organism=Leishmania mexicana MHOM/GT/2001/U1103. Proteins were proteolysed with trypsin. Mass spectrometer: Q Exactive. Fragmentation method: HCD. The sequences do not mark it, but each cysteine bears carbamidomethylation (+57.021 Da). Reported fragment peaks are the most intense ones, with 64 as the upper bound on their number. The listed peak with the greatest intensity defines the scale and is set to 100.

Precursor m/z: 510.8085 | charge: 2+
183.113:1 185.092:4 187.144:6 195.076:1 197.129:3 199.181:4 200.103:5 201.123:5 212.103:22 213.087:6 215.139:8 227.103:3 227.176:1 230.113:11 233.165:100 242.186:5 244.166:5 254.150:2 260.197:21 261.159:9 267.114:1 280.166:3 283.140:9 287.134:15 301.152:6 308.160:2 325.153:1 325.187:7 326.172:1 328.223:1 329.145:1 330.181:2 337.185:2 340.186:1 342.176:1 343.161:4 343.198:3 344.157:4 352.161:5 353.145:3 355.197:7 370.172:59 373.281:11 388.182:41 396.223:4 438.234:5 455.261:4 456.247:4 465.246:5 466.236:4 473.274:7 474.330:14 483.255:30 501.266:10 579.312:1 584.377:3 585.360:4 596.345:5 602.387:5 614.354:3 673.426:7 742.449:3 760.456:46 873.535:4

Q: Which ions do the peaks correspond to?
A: 260.197 (y2 +LK) | 373.281 (y3 +I) | 474.330 (y4 +T) | 602.387 (y5 +Q) | 673.426 (y6 +A) | 760.456 (y7 +S) | 873.535 (y8 +I) | 261.159 (b2 +FI) | 242.186 (y2-18) | 584.377 (y5-18) | 585.360 (y5-17) | 742.449 (y7-18) | 330.181 (b3-18) | 233.165 (a2) | 283.140 (AQT-18 internal) | 287.134 (SAQ internal) | 301.152 (AQT internal) | 325.187 (QTI-18 internal) | 328.223 (TIL internal) | 343.198 (QTI internal) | 388.182 (SAQT internal)

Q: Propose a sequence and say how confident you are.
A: FISAQTILK [confident, 99%]

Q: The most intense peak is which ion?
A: m/z 233.165 is identified as a2, representing the first 2 residues (FI), charge 1+, minus CO.

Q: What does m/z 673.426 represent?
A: m/z 673.426 represents y6, namely the last 6 residues (AQTILK), charge 1+.

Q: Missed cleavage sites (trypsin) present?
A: No.